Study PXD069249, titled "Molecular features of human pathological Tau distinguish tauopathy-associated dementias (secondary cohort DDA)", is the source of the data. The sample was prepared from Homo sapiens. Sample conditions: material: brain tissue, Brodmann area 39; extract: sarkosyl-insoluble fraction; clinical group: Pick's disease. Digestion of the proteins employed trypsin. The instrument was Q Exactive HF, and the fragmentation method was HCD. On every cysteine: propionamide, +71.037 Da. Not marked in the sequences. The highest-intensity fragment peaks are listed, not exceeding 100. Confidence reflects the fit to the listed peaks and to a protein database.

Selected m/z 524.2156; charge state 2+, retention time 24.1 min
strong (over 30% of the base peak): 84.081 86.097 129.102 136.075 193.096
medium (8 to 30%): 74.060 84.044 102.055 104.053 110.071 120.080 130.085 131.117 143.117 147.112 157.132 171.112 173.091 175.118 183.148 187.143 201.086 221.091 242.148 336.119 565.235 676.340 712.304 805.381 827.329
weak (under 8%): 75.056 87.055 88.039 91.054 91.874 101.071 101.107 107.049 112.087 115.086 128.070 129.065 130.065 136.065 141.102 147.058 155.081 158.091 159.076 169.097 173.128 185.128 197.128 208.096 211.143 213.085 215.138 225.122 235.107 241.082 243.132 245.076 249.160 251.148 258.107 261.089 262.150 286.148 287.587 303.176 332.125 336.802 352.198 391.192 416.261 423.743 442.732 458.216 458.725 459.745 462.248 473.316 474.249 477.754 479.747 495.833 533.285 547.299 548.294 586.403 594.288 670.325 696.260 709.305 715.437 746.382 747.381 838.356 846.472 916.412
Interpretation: GYDFCSER
Confidence: very high, 99%
Modifications: only the fixed ones | Molecular formula: C44H62N12O16S | Bonds covered: 5 of 7 | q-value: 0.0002 | Protein match: Protein kinase C-binding protein NELL2 (NELL2, Q99435) | Protein positions: 397-404 | Taxon: Homo sapiens | Measured neutral mass: 1046.417 Da | Residues whose order the peaks leave open: G1-Y2, S6-E7
Assignments: 84.044 = imm. E-H2O, 88.039 = imm. D, 102.055 = imm. E, 112.087 = imm. R-NH3, 120.080 = imm. F, 136.075 = imm. Y, 158.091 = y1-NH3, 175.118 = y1, 193.096 = a2, 221.091 = b2, 286.148 = y2-H2O, 336.119 = b3, 391.192 = y3, 565.235 = y4, 712.304 = y5, 827.329 = y6
Likely also present: LQEEMLQR (2+, m/z 523.77): 242.148 = b2, 303.176 = y2, 416.261 = y3, 547.299 = y4, 676.340 = y5, 805.381 = y6